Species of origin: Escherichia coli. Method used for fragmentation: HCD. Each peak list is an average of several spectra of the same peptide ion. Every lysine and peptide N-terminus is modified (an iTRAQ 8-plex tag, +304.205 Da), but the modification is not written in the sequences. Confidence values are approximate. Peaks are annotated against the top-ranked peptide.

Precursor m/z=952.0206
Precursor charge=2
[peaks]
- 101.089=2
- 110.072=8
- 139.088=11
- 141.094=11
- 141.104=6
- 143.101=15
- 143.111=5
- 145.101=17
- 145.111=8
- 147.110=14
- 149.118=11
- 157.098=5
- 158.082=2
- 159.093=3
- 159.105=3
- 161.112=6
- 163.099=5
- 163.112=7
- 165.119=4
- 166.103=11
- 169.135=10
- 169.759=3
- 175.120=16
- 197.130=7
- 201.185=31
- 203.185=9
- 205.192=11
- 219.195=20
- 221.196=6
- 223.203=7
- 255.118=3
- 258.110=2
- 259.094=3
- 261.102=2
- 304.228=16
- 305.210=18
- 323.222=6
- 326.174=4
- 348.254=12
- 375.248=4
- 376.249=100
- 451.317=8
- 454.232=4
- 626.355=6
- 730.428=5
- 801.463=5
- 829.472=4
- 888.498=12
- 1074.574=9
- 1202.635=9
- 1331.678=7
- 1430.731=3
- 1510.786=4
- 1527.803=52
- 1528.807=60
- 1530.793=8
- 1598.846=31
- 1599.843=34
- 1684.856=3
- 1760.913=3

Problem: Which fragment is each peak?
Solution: y1 (175.120); y8 (730.428); y9 (801.463); y10 (888.498); y11 (1074.574); y12 (1202.635); y13 (1331.678); y14 (1430.731); y15 (1527.803); b1 (376.249); b5 (829.472); y15-NH3 (1510.786); a1 (348.254); int PVE (326.174); int PVEQ (454.232); imm(W) (159.093); intact tag (305.210); y15 iso1 (1528.807)

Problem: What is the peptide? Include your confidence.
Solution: APVEQWSAGATGLGVR (99%)

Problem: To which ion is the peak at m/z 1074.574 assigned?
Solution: The annotation at m/z 1074.574 is y11, which stands for the last 11 residues (WSAGATGLGVR), charge 1+.

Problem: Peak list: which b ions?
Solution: b1 and b5.

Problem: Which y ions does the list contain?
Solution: y1, y8, y9, y10, y11, y12, y13, y14 and y15.

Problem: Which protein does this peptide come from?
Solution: Peptidase B (pepB, P37095), residues 404 to 419.